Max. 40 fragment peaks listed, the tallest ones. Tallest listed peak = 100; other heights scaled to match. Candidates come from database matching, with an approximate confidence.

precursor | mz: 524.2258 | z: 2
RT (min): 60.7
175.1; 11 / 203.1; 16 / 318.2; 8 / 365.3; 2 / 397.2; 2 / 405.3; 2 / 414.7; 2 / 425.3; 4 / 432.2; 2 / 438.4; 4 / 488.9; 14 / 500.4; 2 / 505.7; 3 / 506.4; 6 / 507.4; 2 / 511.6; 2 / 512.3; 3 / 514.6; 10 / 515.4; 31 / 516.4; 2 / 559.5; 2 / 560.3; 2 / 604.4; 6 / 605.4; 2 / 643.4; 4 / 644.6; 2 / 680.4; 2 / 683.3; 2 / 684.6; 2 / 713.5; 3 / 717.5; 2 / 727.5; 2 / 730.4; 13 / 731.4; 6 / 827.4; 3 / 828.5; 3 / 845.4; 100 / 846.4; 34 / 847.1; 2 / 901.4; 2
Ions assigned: 175.1 (a2); 203.1 (b2); 318.2 (b3); 365.3 (y3); 488.9 (y8(2+)); 515.4 (p-H2O(2+)); 643.4 (y5); 644.6 (y5+i); 683.3 (b6); 713.5 (y6-NH3); 730.4 (y6); 731.4 (y6+i); 827.4 (y7-H2O); 828.5 (y7-NH3); 845.4 (y7); 846.4 (y7+i); 901.4 (b8)
Candidate peptides:
  AMDSDYFAK - near certain, 99%
Error: -0.8 ppm; Cleavages seen: 6 of 8; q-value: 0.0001; Precursor neutral mass: 1046.437 Da

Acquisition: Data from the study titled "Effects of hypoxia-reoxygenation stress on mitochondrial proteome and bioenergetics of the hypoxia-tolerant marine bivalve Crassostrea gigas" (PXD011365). The sample was prepared from Magallana gigas. The sample: material: gill mitochondria; extract: phosphoprotein-enriched mitochondrial proteins. The sample was digested using trypsin. The fragments were produced by CID. Fragment masses are of low resolution, good to about 0.5 m/z.